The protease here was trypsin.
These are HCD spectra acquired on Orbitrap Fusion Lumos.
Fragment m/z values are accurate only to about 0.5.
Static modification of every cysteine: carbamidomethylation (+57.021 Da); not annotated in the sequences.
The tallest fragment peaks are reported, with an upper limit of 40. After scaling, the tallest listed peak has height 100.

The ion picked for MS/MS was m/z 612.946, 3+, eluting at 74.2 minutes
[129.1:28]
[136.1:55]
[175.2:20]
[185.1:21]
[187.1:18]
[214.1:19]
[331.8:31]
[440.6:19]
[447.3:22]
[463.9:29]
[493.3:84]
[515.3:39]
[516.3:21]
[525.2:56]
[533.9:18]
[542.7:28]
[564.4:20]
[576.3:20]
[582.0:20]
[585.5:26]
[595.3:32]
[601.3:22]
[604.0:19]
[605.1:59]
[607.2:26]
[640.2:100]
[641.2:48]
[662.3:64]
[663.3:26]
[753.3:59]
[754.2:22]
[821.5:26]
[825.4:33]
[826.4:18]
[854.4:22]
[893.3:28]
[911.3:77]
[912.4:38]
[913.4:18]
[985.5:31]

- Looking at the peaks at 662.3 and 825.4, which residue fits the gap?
  The separation is 163.1, consistent with tyrosine (Y) at residue mass 163.1.

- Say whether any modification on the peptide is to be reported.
  Yes. To report: oxidation on M6 and oxidation to kynurenine on W14.

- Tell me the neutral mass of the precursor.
  Using (m/z − 1.00728) × 3, the mass is 1835.816 Da.

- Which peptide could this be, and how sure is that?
  KGTDIM(ox)YTGTLDCW(kyn)R 90%

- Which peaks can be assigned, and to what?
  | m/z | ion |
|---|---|
| 136.1 | Y immonium |
| 175.2 | y1 |
| 331.8 | b6++ |
| 447.3 | y7-H2O++ |
| 463.9 | b8++ |
| 515.3 | b5 |
| 525.2 | y3 |
| 533.9 | b10-H2O++ |
| 542.7 | b10++ |
| 607.2 | prec-H2O+++ |
| 640.2 | y4 |
| 641.2 | y4 M+1 |
| 662.3 | b6 |
| 663.3 | b6 M+1 |
| 753.3 | y5 |
| 754.2 | y5 M+1 |
| 825.4 | b7 |
| 854.4 | y6 |
| 911.3 | y7 |
| 912.4 | y7 M+1 |

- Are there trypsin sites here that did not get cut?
  Yes; the enzyme missed 1, after K1.

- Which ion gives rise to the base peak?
  At m/z 640.2: y4, corresponding to the last 4 residues (DCWR), charge 1+.

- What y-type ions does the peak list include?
  y1, y3, y4, y5, y6 and y7.

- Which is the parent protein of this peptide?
  ADP/ATP translocase 2 (Slc25a5, P51881), residues 245 to 259.